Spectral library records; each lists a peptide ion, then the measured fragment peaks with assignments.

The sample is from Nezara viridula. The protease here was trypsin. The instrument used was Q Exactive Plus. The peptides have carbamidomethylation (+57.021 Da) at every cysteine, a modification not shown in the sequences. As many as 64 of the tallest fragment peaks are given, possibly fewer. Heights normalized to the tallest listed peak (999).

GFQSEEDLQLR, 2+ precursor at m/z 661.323
101.07 579 imm Q
102.06 62 imm E
120.08 315 imm F
129.10 31
136.08 37
171.08 60
175.12 194 y1
177.10 670 a2
188.10 33 internal QS-28
198.09 59 internal QS-18
199.07 57
199.18 62
201.12 31
205.10 282 b2
216.10 82 internal QS
222.12 49
235.12 16
241.08 18
242.15 28 internal LQ
249.16 55
253.13 32
276.13 57 internal FQ
277.15 81
288.20 183 y2
310.10 29
328.11 55
333.15 126 b3
375.17 31
399.23 17 y3-17
402.18 31 b4-18
403.16 30 b4-17
416.26 195 y3
420.19 41 b4
430.23 17
473.71 48
529.35 271 y4
541.26 79
550.27 424 y9-18(2+)
554.17 17
571.20 29
572.19 40
619.31 72
643.81 36
644.37 264 y5
652.32 32 precursor-18(2+)
652.82 40 precursor-18(2+) 13C
734.34 16
747.37 45
755.40 43 y6-18
773.41 432 y6
876.45 34
884.45 51 y7-18
885.44 18 y7-17
902.46 326 y7
946.40 87
971.48 65 y8-18
972.47 30 y8-17
989.49 999 y8
1082.50 41
1093.51 16
1094.49 30
1099.53 41 y9-18
1100.52 177 y9-17
1117.54 92 y9
Conf.: 99%

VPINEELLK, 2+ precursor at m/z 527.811
74.06 30
84.04 44 imm E-18
84.08 111 imm K-17
86.10 425 imm L/I
87.06 25 imm N
88.04 18
101.07 26
102.06 28 imm E
104.05 29
110.07 72
120.08 85
126.05 11
129.10 144 y1-18
130.06 18
130.09 78 y1-17
136.08 61
145.10 11
147.11 201 y1
159.09 49
169.13 136 a2
175.12 28
183.11 15
183.15 363 internal PI-28
185.16 33
197.13 188 b2
199.11 23
200.14 64 internal IN-28
211.14 127 internal PI
215.14 22 internal EL-28
227.10 34
228.13 18 internal IN
243.13 11 internal EL
244.09 24 internal NE
244.17 75
249.10 38
260.20 59 y2
267.11 10
325.19 31 internal PIN
342.13 114
362.69 11
373.13 27 internal NEE
373.28 45 y3
454.23 24 internal PINE
470.26 10
478.28 999 y8(2+)
486.22 56 internal INEE
500.21 28
502.32 22 y4
555.27 28
583.27 52 internal PINEE
599.30 42
631.37 42 y5
644.32 10
682.34 21 b6
696.36 66 internal PINEEL
728.38 21 y6-17
745.41 396 y6
809.43 23
828.26 52
858.49 266 y7
955.55 141 y8
Conf.: 99%

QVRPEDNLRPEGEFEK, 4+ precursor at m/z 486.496
147.11 354 y1
175.12 141
183.11 250
187.11 639
187.14 125
199.11 103 internal PE-28
200.14 298 a2
201.12 146
215.10 305
215.14 108
227.10 120 internal PE
228.13 156 b2
240.13 83
254.16 131 internal RP
258.14 157 y2-18
276.16 91 y2
303.18 94
333.70 231
339.21 81
367.21 745 b3-17
379.69 732
402.25 120
423.22 165 y3
477.74 120
481.99 905 precursor-18(4+)
482.24 999 precursor-17(4+)
496.24 166 y8(2+)
501.58 137
501.92 165
531.29 149
532.27 124
545.30 160
552.78 197 y9(2+)
569.34 162
572.95 115
593.30 214 b5-17
605.64 123 y15(3+)
605.97 180 y15(3+) 13C
609.81 279 y10(2+)
633.31 137
642.65 277
645.33 584
661.31 105
666.39 247
667.31 145 y11(2+)
673.36 202
687.85 90 b12-17(2+)
708.33 190 b6-17
714.32 99
723.34 90 y12-17(2+)
738.36 104
746.39 231
751.87 476 b13-18(2+)
752.37 513 b13-17(2+)
758.40 675
772.43 195
811.90 106
822.37 81 b7-17
823.38 115
825.41 112 b14-18(2+)
825.90 205 b14-17(2+)
835.38 130 y7
859.46 369
890.42 114 b15-17(2+)
Conf.: 90%
Close rivals: QIRPDDNLRPEGEFEK - 5%

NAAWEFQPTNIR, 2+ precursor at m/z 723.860
113.07 21
120.08 29 imm F
129.10 27
130.06 26
132.08 21
136.07 24
141.07 39
147.11 19
158.09 217 a2
159.09 183 imm W
169.06 54 b2-17
170.06 21
175.12 88 y1
186.09 644 b2
187.09 76
198.09 55
229.13 107 a3
230.13 56 internal AW-28
239.11 50 b3-18
240.10 137 b3-17
257.12 565 b3
258.12 184 internal AW
275.21 19
276.13 36 internal FQ
288.13 33 internal WE-28
288.20 48 y2
299.10 34
316.13 130 internal WE
341.15 21
386.17 21
387.17 92 internal AWE
398.18 45
402.24 28 y3
415.21 27 a4
426.18 33 b4-17
443.20 119 b4
463.20 42 internal WEF
503.29 30 y4
506.25 21
527.22 25
544.25 20 a5
555.22 42 b5-17
572.25 132 b5
573.24 29
583.32 62 y5-17
587.29 27 y9-17(2+)
591.26 27 internal WEFQ
600.35 999 y5
671.83 59
702.29 27 b6-17
710.40 39 y6-18
711.38 63 y6-17
719.31 42 b6
728.40 326 y6
830.36 19
847.37 28 b7
858.45 22 y7-17
875.47 839 y7
986.50 55 y8-18
987.49 41 y8-17
1004.51 789 y8
1173.58 25
1190.59 724 y9
1261.63 203 y10
Conf.: 99%

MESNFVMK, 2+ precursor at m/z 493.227
70.07 904
72.08 410 imm V
74.06 174
84.08 237 imm K-17
86.10 498
104.05 999 imm M
110.07 100
120.08 73 imm F
127.09 68
129.10 395 y1-18
130.09 298 y1-17
136.08 184
143.12 162
147.11 523 y1
167.09 116
170.06 73
171.11 119
173.13 65
175.09 85
178.06 113
185.09 130
187.14 161
188.07 287
195.09 330
201.12 165
202.08 84
213.09 120
233.09 499 a2
234.14 161
246.18 70
254.15 77
260.20 65
261.09 220 b2
272.16 77
278.15 240 y2
324.13 83
327.13 80
349.15 273 internal SNF
377.22 83 y3
393.14 82
397.21 191
417.22 59
448.22 97 internal SNFV
460.75 55
478.19 64 internal ESNF
490.19 73
496.28 60
513.31 107
516.29 94
524.29 57 y4
600.34 359
640.27 55
661.39 69
686.39 121
713.43 57
725.36 464 y6
757.35 58
773.38 84
785.46 97
790.43 94
814.48 107
836.39 80 y7-18
854.41 259 y7
888.41 112
Conf.: 99%